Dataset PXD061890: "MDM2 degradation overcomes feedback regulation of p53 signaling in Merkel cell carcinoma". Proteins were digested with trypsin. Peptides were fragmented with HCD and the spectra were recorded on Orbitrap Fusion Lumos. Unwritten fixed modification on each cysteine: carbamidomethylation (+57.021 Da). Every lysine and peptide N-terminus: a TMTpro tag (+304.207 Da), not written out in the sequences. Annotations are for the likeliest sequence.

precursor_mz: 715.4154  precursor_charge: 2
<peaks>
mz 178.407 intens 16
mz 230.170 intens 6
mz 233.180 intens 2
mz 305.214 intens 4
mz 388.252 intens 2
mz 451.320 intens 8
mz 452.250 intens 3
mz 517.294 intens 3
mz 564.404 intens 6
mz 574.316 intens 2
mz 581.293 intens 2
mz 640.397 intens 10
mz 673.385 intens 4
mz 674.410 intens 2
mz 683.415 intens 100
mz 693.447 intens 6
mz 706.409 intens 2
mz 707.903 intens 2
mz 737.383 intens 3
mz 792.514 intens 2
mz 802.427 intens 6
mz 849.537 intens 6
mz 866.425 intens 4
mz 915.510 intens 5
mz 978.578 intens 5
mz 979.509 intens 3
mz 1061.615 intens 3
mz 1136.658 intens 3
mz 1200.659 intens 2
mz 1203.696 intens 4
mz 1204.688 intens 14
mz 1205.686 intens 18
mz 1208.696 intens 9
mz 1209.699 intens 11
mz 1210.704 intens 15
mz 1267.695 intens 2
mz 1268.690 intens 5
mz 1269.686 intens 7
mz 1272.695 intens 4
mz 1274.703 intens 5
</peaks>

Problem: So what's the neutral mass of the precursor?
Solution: 1428.816 Da, i.e. (m/z − 1.00728) × 2.

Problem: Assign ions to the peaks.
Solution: 305.214: intact tag; 388.252: y4-NH3++; 451.320: y1; 452.250: b1; 517.294: b2-CH4SO; 564.404: y2; 574.316: b3-CH4SO; 581.293: b2; 673.385: b4-CH4SO; 683.415: parent-CH4SO++; 693.447: y3; 706.409: parent-H2O++; 737.383: b4; 792.514: y4; 802.427: b5-CH4SO; 849.537: y5; 866.425: b5; 915.510: b6-CH4SO; 978.578: y6; 979.509: b6

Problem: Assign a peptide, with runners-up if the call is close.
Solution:
1) M[+15.9949]EGVELK: almost certain

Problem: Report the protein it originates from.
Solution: BCL2/adenovirus E1B 19 kDa protein-interacting protein 2 (BNIP2, Q12982), residues 1 to 7.

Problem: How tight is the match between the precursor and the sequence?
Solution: The theoretical value, m/z 715.4145, yields a relative error of +1.3 ppm.